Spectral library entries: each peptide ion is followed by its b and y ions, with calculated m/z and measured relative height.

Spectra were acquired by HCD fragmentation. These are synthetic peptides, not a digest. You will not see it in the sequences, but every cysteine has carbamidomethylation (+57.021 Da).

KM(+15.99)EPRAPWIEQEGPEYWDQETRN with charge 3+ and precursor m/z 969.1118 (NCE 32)
133.0608  10.6 [y_1]
289.1619  16.7 [y_2]
390.2096  39.4 [y_3]
506.7553  21.2 [b_8 2+]
519.2521  30.3 [y_4]
563.2973  33.3 [b_9 2+]
627.8186  37.9 [b_10 2+]
647.3107  89.4 [y_5]
669.2914  22.7 [y_10 2+]
691.8479  21.2 [b_11 2+]
729.3712  16.7 [b_6]
756.3692  28.8 [b_12 2+]
762.3376  71.2 [y_6]
784.8799  22.7 [b_13 2+]
948.4170  100.0 [y_7]
1012.5033  40.9 [b_8]
1111.4803  80.3 [y_8]
1125.5874  33.3 [b_9]
1240.5229  21.2 [y_9]
1251.0776  37.9 [y_20 2+]
1254.6300  33.3 [b_10]
1337.5757  74.2 [y_10]
1382.6885  15.1 [b_11]
1394.5972  100.0 [y_11]
1511.7311  18.2 [b_12]
1523.6398  31.8 [y_12]

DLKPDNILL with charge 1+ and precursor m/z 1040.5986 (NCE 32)
229.1183  2.3 [b_2]
245.1860  2.3 [y_2]
357.2133  11.5 [b_3]
454.2660  9.2 [b_4]
569.2930  28.7 [b_5]
683.3359  21.8 [b_6]
684.3926  100.0 [y_6]
796.4199  67.8 [b_7]
812.4876  33.3 [y_7]
909.5040  34.5 [b_8]
925.5717  13.8 [y_8]

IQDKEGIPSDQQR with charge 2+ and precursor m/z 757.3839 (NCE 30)
175.1190  4.0 [y_1]
242.1499  16.0 [b_2]
357.1768  8.0 [b_3]
431.2361  13.0 [y_3]
485.2718  4.0 [b_4]
579.2991  10.0 [y_10 2+]
614.3144  11.0 [b_5]
636.8126  10.0 [y_11 2+]
671.3359  10.0 [b_6]
700.8419  4.0 [y_12 2+]
730.3478  100.0 [y_6]
784.4199  21.0 [b_7]
843.4319  6.0 [y_7]
900.4534  33.0 [y_8]
1029.4960  22.0 [y_9]
1157.5909  4.0 [y_10]
1272.6179  12.0 [y_11]

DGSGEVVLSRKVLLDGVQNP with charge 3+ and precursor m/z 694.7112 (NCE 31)
173.0557  32.9 [b_2]
260.0877  30.1 [b_3]
317.1092  13.7 [b_4]
446.1518  56.2 [b_5]
545.2202  43.8 [b_6]
614.3383  6.8 [b_12 2+]
619.8644  24.7 [y_11 2+]
644.2886  24.7 [b_7]
663.3804  53.4 [y_12 2+]
719.9225  67.1 [y_13 2+]
727.4223  11.0 [b_14 2+]
757.3727  17.8 [b_8]
769.4567  100.0 [y_14 2+]
818.9908  63.0 [y_15 2+]
844.4047  9.6 [b_9]
883.5121  15.1 [y_16 2+]
912.0229  34.3 [y_17 2+]
955.5389  9.6 [y_18 2+]
1238.7216  5.5 [y_11]
1325.7535  8.2 [y_12]
1438.8376  2.7 [y_13]

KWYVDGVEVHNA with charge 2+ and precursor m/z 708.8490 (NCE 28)
204.0979  18.2 [y_2]
315.1815  30.7 [b_2]
341.1568  100.0 [y_3]
440.2252  30.7 [y_4]
478.2449  23.9 [b_3]
489.2400  1.1 [b_8 2+]
569.2678  21.6 [y_5]
577.3133  18.2 [b_4]
607.3036  46.6 [b_10 2+]
644.8015  4.5 [y_11 2+]
664.3251  37.5 [b_11 2+]
668.3362  4.5 [y_6]
692.3402  23.9 [b_5]
725.3577  35.2 [y_7]
749.3617  3.4 [b_6]
840.3846  35.2 [y_8]
848.4301  12.5 [b_7]
939.4531  29.6 [y_9]
977.4727  21.6 [b_8]
1076.5411  35.2 [b_9]
1102.5164  46.6 [y_10]
1213.6000  4.5 [b_10]
1288.5957  15.9 [y_11]